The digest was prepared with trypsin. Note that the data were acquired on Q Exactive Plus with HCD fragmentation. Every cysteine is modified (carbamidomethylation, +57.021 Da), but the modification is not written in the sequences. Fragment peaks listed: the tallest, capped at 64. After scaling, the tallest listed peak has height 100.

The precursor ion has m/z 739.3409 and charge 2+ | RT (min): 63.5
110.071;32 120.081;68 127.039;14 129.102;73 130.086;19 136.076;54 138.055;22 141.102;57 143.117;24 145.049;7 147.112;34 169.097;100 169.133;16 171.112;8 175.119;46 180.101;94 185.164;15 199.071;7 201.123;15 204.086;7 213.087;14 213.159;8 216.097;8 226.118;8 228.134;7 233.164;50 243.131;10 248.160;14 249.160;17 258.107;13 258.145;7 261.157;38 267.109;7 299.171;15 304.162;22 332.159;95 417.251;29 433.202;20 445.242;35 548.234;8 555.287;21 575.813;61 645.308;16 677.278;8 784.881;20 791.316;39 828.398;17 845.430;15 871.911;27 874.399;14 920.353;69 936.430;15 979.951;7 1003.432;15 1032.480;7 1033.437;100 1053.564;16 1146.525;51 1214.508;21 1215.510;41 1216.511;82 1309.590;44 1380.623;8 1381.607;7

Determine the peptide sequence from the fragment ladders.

The precursor at m/z 739.3409, charge 2+, has a neutral mass of 1476.667 Da.

Stepping through the y ions from the C-terminus, beginning from water plus a proton (19.018):
y1 175.119: +156.101 = R
y2 304.162: +129.043 = E
y3 433.202: +129.040 = E
y4 548.234: +115.032 = D
y5 677.278: +129.044 = E
y6 791.316: +114.038 = N
y7 920.353: +129.037 = E
y8 1033.437: +113.084 = L/I
y9 1146.525: +113.088 = L/I
y10 1309.590: +163.065 = Y
y11 1380.623: +71.033 = A
From the end of the y ladder to the whole peptide (MH+): 97.05 = P

Series: b; read from: N-terminus; start: a proton (1.007):
b2 169.097: +168.090 = a gap that fits A + P (order open)
b3 332.159: +163.062 = Y
b4 445.242: +113.083 = L/I

The matched peptide is PAYLLENEDEER, calculated mass 1476.673 Da. Telling L from I takes more than these masses.

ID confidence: confident, 99%
Peak annotations:
136.076  Y immonium
141.102  a2
169.097  b2
175.119  y1
243.131  internal-LE
304.162  y2
332.159  b3
417.251  a4
433.202  y3
445.242  b4
548.234  y4
677.278  y5
791.316  y6
920.353  y7
1033.437  y8
1146.525  y9
1309.590  y10
1380.623  y11